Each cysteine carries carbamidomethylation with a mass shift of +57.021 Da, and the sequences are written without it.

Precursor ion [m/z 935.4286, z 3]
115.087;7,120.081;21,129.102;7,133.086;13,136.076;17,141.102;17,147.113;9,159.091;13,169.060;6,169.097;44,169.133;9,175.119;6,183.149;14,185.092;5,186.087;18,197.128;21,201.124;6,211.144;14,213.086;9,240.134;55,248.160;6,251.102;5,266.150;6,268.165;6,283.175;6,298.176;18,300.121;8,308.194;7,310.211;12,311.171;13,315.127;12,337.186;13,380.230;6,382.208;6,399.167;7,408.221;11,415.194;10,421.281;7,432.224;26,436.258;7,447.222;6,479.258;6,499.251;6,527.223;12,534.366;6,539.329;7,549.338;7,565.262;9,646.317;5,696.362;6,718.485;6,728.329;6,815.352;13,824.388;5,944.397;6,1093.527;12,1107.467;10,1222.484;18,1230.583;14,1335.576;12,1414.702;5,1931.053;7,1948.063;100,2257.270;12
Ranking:
* GQELAFPLSPDWQIDYESYDW[Oxidation]TK | likely
Annotated peaks: y(1) (147.113); y(2) (248.160); y(4) (565.262); y(5) (728.329); y(6) (815.352); y(7) (944.397); y(8) (1107.467); y(9) (1222.484); y(10) (1335.576); b(2) (186.087); b(3) (315.127); b(5) (499.251); b(6) (646.317); y(1)-H2O (129.102); y(3)-H2O (432.224); b(2)-NH3 (169.060); int. PLS (298.176); int. SPD (300.121); int. PDW (399.167); int. PDWQ (527.223); F immonium (120.081); Y immonium (136.076); W immonium (159.091)

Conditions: The study covers Spodoptera frugiperda and Trichoplusia ni. Experimental condition: strain: Sf21; material: cells; extract: tryptic peptides, high pH reversed-phase prefractionated; method: MaxQuant Andromeda peak list, HCD FTMS. Protease for the digest: trypsin. Multiply charged fragments may be listed at their singly charged m/z, since the data were charge-deconvoluted.